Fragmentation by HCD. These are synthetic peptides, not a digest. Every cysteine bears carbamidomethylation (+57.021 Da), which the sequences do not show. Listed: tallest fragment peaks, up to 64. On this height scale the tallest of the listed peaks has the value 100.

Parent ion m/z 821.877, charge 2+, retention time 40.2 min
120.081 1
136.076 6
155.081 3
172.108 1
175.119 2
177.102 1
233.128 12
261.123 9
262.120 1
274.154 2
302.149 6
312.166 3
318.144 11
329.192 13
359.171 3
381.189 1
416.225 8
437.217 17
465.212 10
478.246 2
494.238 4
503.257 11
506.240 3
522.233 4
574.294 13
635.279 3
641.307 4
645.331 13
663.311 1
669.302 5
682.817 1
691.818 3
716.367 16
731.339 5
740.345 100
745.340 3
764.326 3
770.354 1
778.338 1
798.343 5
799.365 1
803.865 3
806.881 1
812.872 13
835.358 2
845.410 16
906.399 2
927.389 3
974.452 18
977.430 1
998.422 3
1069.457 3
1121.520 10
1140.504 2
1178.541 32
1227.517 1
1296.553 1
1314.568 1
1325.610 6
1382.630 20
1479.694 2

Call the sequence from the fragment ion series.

At charge 2+, a precursor m/z of 821.877 gives a neutral mass of 1641.739 Da.

From a start of water plus a proton (19.018), the y ions read from the C-terminal end:
y1 175.119: +156.101 = R
y3 329.192: +154.073 = a gap that fits G + P (order open)
y4 416.225: +87.033 = S
y5 503.257: +87.032 = S
y6 574.294: +71.037 = A
y7 645.331: +71.037 = A
y8 716.367: +71.036 = A
y9 845.410: +129.043 = E
y10 974.452: +129.042 = E
y11 1121.520: +147.068 = F
y12 1178.541: +57.021 = G
y13 1325.610: +147.069 = F
y14 1382.630: +57.020 = G
y15 1479.694: +97.064 = P
From the last y ion to the intact peptide (MH+): 163.05 = Y

From the N-terminus, the b series, with one proton (1.007) as its origin:
b2 261.123: +260.116 = a gap that fits L/I + M(+15.99), or P + Y (order open)
b3 318.144: +57.021 = G
b4 465.212: +147.068 = F
b5 522.233: +57.021 = G
b6 669.302: +147.069 = F
b7 798.343: +129.041 = E
b8 927.389: +129.046 = E
b9 998.422: +71.033 = A
b10 1069.457: +71.035 = A
b11 1140.504: +71.047 = A
b13 1314.568: +174.064 = maybe S + S
The last b ion falls 310.17 short of MH+ minus water, which corresponds to a gap, left open

From these steps alone: YPGFGFEEAAASS[154.073]R.

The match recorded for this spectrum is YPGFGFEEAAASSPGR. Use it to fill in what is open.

PG weighs 154.074, for the gap of 154.073.
Its calculated mass is 1641.742 Da, and the precursor gives 1641.739.

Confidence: 99%
Interpreted peaks:
740.345	y15++
1178.541	y12
1382.630	y14
974.452	y10
437.217	a4
845.410	y9
716.367	y8
645.331	y7
812.872	parent-H2O++
574.294	y6
329.192	y3
233.128	a2
318.144	b3
503.257	y5
1121.520	y11
465.212	b4
261.123	b2
416.225	y4
302.149	int. PGF
136.076	immonium Y
1325.610	y13
669.302	b6
798.343	b7
731.339	y15-H2O++
641.307	a6
494.238	a5
522.233	b5
635.279	int. PGFGFE
312.166	y3-NH3
927.389	b8
691.818	y14++
506.240	int. PGFGF
155.081	int. PG
359.171	int. PGFG
998.422	b9
1069.457	b10
1140.504	b11
1479.694	y15
175.119	y1
770.354	a7
120.081	immonium F
663.311	y13++
682.817	y14-H2O++
1296.553	b13-H2O
1314.568	b13
262.120	int. GFG